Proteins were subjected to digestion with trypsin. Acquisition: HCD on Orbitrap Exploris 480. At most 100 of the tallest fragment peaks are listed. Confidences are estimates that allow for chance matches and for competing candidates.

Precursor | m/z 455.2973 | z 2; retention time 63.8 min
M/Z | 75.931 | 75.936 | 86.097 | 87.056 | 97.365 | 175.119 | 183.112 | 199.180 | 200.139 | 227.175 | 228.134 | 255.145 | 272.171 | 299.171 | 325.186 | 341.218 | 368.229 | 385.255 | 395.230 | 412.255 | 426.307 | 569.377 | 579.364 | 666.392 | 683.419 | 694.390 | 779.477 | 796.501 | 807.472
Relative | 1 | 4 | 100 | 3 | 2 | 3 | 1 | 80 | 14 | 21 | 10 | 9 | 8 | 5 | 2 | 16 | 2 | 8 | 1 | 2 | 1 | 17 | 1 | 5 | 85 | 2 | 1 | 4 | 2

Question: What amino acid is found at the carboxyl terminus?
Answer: Arginine, symbol R.

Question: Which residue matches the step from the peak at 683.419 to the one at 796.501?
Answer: The gap is 113.082, which matches leucine or isoleucine (L/I), residue mass 113.084.

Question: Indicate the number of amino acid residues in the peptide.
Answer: The peptide has 8 residues.

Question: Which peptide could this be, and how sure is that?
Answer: LINIALPR
How sure: 98%

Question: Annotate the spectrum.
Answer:
| m/z | ion |
|---|---|
| 86.097 | Imm-L/I |
| 683.419 | y6 |
| 199.180 | a2 |
| 227.175 | b2 |
| 569.377 | y5 |
| 341.218 | b3 |
| 200.139 | int IN-CO |
| 228.134 | int IN |
| 255.145 | y2-NH3 |
| 385.255 | y3 |
| 272.171 | y2 |
| 299.171 | int NIA |
| 666.392 | y6-NH3 |
| 796.501 | y7 |
| 175.119 | y1 |
| 87.056 | Imm-N |
| 412.255 | int INIA |
| 368.229 | y3-NH3 |
| 779.477 | y7-NH3 |

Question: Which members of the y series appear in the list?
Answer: y1, y2, y3, y5, y6 and y7.

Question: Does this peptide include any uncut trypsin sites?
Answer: Missed cleavages: none.